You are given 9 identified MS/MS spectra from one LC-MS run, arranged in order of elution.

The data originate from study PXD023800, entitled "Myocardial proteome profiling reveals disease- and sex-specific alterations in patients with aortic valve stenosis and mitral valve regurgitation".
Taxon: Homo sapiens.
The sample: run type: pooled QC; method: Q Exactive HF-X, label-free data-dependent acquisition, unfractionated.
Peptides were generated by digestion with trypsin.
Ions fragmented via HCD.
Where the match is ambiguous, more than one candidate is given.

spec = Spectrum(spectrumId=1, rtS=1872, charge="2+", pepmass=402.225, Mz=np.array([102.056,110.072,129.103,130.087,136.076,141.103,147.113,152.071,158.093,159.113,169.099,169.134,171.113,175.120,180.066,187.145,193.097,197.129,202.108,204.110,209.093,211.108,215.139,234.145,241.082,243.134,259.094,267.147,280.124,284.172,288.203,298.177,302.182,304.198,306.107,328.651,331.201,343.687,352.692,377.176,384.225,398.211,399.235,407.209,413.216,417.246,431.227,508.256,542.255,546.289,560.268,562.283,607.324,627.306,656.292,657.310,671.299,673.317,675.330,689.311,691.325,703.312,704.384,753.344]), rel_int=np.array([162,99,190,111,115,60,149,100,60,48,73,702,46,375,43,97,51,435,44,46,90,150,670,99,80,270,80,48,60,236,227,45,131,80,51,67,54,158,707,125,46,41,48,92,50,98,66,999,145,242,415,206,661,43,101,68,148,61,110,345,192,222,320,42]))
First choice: VPVTMTR
Match confidence: near certain
Elemental formula: C34H62N10O10S
Peak assignments: 175.120 -> y1 +R, 407.209 -> y3 +MT, 508.256 -> y4 +T, 607.324 -> y5 +V, 704.384 -> y6 +P, 352.692 -> y6 2+, 197.129 -> b2 +VP, 158.093 -> y1-NH3, 343.687 -> y6-H2O 2+, 169.134 -> a2, 298.177 -> internal PVT

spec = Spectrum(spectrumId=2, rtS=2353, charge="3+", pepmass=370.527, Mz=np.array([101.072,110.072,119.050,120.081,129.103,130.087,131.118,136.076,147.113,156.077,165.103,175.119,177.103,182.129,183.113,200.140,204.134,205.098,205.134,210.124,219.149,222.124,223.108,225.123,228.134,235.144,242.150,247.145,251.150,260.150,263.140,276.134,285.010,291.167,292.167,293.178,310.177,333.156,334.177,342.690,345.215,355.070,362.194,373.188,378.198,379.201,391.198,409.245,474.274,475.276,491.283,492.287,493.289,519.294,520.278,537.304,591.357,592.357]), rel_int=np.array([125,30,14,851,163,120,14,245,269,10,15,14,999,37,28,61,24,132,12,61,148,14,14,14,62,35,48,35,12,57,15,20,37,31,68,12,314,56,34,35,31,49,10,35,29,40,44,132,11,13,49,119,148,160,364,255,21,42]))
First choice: YSTYHIPTK
Match confidence: very likely
Elemental formula: C52H76N12O15
Peak assignments: 147.113 -> y1 +K, 345.215 -> y3 +PT, 129.103 -> y1-H2O, 130.087 -> y1-NH3, 223.108 -> a2, 110.072 -> imm. H, 136.076 -> imm. Y

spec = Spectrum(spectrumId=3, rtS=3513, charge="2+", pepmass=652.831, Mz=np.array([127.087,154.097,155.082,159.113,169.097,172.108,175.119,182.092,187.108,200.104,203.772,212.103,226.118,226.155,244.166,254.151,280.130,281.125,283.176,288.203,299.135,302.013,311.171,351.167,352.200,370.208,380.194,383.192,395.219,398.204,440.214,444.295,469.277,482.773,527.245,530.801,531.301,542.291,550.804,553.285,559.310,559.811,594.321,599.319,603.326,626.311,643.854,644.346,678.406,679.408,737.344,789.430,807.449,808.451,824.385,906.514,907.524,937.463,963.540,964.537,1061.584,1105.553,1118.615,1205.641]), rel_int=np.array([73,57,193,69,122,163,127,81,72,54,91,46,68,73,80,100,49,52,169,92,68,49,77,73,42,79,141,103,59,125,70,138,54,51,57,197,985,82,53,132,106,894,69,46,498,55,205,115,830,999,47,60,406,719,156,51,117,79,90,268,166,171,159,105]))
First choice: QAPALSMTSSSPK
Match confidence: very likely
Elemental formula: C54H93N15O20S
Peak assignments: 244.166 -> y2 +PK, 737.344 -> y7, 824.385 -> y8 +S, 937.463 -> y9 +L, 1105.553 -> y11 +PA, 553.285 -> y11 2+, 200.104 -> b2 +QA, 226.155 -> y2-H2O, 182.092 -> b2-H2O, 280.130 -> b3-NH3, 351.167 -> b4-NH3, 172.108 -> a2

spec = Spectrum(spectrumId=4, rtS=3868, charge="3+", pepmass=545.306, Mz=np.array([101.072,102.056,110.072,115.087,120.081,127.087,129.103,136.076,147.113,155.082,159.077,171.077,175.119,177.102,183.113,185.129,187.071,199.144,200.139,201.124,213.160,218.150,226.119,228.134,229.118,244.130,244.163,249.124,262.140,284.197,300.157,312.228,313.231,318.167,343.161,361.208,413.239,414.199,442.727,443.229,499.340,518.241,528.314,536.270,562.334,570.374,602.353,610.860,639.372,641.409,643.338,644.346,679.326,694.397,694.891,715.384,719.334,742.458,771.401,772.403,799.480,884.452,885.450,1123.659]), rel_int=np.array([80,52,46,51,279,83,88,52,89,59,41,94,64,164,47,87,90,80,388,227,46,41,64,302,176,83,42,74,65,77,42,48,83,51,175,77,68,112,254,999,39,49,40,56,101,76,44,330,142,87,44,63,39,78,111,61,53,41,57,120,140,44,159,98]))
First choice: VEQGPPGGIGTAAVRPK
Match confidence: near certain
Elemental formula: C71H120N22O22
Peak assignments: 147.113 -> y1 +K, 244.163 -> y2 +P, 499.340 -> y4 +VR, 570.374 -> y5 +A, 641.409 -> y6 +A, 742.458 -> y7 +T, 799.480 -> y8 +G, 1123.659 -> y12, 562.334 -> y12 2+, 610.860 -> y13 2+ +P, 639.372 -> y14 2+ +G, 229.118 -> b2 +VE, 414.199 -> b4 +QG, 129.103 -> y1-H2O, 602.353 -> y13-NH3 2+, 694.397 -> y15-H2O 2+, 694.891 -> y15-NH3 2+, 201.124 -> a2, 226.119 -> internal TAA-H2O, 228.134 -> internal GGI, 244.130 -> internal TAA, 101.072 -> imm. Q, 102.056 -> imm. E

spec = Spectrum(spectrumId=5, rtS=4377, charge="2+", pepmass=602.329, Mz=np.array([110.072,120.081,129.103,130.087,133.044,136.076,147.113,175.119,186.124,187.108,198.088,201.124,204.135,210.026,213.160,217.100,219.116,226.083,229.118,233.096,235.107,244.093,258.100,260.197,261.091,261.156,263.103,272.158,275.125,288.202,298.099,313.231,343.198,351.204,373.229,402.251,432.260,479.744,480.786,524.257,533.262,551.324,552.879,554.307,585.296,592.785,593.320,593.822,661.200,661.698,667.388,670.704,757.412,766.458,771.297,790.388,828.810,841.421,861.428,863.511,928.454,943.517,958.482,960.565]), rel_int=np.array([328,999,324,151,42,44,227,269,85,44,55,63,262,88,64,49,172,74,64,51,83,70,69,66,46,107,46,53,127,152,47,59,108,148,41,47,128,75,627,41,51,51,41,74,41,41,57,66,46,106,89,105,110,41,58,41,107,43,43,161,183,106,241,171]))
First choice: QDPPVIHELR
Match confidence: near certain
Elemental formula: C53H86N16O16
Peak assignments: 175.119 -> y1 +R, 288.202 -> y2 +L, 554.307 -> y4 +HE, 667.388 -> y5 +I, 766.458 -> y6 +V, 863.511 -> y7 +P, 432.260 -> y7 2+, 960.565 -> y8 +P, 480.786 -> y8 2+, 244.093 -> b2 +QD, 226.083 -> b2-H2O, 593.320 -> precursor-H2O 2+, 110.072 -> imm. H, 593.822 -> precursor-H2O 2+ iso1

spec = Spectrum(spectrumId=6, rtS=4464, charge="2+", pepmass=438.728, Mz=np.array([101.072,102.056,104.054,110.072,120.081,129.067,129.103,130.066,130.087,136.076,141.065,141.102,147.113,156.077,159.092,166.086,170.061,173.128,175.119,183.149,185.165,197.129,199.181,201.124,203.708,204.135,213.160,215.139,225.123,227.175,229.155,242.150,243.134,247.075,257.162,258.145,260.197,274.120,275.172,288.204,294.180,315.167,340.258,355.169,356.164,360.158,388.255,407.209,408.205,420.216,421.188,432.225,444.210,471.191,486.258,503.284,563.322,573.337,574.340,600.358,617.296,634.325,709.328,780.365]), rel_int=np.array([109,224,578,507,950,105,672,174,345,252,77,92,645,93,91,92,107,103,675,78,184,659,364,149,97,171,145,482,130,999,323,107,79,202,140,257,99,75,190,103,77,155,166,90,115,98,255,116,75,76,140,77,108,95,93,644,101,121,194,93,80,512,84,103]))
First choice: ELMDLQK
Match confidence: near certain
Elemental formula: C37H65N9O13S
Peak assignments: 147.113 -> y1 +K, 275.172 -> y2 +Q, 388.255 -> y3 +L, 503.284 -> y4 +D, 634.325 -> y5 +M, 243.134 -> b2 +EL, 129.103 -> y1-H2O, 130.087 -> y1-NH3, 257.162 -> y2-H2O, 258.145 -> y2-NH3, 486.258 -> y4-NH3, 617.296 -> y5-NH3, 225.123 -> b2-H2O, 356.164 -> b3-H2O, 471.191 -> b4-H2O, 102.056 -> a1, 215.139 -> a2, 360.158 -> internal LMD, 101.072 -> imm. Q, 104.054 -> imm. M

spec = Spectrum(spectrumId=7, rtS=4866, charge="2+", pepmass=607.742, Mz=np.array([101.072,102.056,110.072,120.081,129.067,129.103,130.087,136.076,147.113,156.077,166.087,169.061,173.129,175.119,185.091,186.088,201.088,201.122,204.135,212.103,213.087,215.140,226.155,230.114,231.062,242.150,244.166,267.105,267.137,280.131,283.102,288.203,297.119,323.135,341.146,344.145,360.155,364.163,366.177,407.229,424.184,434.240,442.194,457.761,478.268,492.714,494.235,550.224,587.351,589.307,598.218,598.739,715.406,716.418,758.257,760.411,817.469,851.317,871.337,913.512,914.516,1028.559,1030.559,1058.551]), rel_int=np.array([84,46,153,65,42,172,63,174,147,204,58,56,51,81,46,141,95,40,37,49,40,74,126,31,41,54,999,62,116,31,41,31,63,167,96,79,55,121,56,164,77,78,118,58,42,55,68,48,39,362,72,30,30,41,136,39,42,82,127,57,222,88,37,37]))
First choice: TAYPC(cam)EEC(cam)GK
Match confidence: very likely
Elemental formula: C49H75N13O19S2
Peak assignments: 147.113 -> y1 +K, 204.135 -> y2 +G, 364.163 -> y3 +C(cam), 851.317 -> b7, 129.103 -> y1-H2O, 130.087 -> y1-NH3, 598.739 -> precursor-H2O 2+, 102.056 -> imm. E, 136.076 -> imm. Y

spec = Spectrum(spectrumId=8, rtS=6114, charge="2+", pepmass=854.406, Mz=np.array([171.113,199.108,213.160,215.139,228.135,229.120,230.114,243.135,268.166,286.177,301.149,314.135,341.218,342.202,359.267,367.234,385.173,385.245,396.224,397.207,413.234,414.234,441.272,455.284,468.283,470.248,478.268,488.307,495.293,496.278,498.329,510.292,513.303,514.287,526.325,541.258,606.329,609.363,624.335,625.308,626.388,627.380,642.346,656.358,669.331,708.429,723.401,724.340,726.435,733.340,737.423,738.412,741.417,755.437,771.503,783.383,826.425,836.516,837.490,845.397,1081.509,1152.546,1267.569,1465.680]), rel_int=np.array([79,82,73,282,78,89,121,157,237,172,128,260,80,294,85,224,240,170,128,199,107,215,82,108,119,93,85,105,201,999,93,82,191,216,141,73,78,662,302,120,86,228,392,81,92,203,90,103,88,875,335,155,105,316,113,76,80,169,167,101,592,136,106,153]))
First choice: EIPTDAPWEAQHADK
Match confidence: very likely
Elemental formula: C75H110N20O26
Peak assignments: 669.331 -> y6, 1081.509 -> y9 +PWE, 541.258 -> y9 2+, 1152.546 -> y10 +A, 1267.569 -> y11 +D, 1465.680 -> y13 +PT, 733.340 -> y13 2+, 243.135 -> b2 +EI, 215.139 -> a2, 845.397 -> precursor-H2O 2+, 314.135 -> internal PTD, 385.173 -> internal PTDA

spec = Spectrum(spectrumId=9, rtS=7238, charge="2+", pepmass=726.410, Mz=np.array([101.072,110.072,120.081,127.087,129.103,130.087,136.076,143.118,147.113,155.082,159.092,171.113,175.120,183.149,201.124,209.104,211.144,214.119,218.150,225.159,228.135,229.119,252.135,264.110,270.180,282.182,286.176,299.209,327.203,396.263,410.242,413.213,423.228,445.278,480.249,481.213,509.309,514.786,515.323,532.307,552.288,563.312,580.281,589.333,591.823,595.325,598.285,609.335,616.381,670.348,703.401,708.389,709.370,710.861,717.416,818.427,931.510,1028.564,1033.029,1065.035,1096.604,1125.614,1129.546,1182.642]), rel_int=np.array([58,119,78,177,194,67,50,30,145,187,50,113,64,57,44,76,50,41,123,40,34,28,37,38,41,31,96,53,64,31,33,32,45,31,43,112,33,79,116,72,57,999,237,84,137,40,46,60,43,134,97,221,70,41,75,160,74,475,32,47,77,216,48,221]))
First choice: IGVGPPLDSTPTVAK
Match confidence: near certain
Elemental formula: C65H110N16O21
Peak assignments: 147.113 -> y1 +K, 218.150 -> y2 +A, 515.323 -> y5 +PTV, 703.401 -> y7 +ST, 818.427 -> y8 +D, 931.510 -> y9 +L, 1028.564 -> y10 +P, 514.786 -> y10 2+, 1125.614 -> y11 +P, 563.312 -> y11 2+, 1182.642 -> y12 +G, 591.823 -> y12 2+, 171.113 -> b2 +IG, 270.180 -> b3 +V, 327.203 -> b4 +G, 129.103 -> y1-H2O, 130.087 -> y1-NH3, 201.124 -> y2-NH3, 299.209 -> y3-H2O, 616.381 -> b7-H2O, 143.118 -> a2, 127.087 -> internal GP-CO, 155.082 -> internal GP, 183.149 -> internal PL-CO, 211.144 -> internal PL, 214.119 -> internal GVG, 229.119 -> internal LD, 252.135 -> internal GPP, 423.228 -> internal PPLD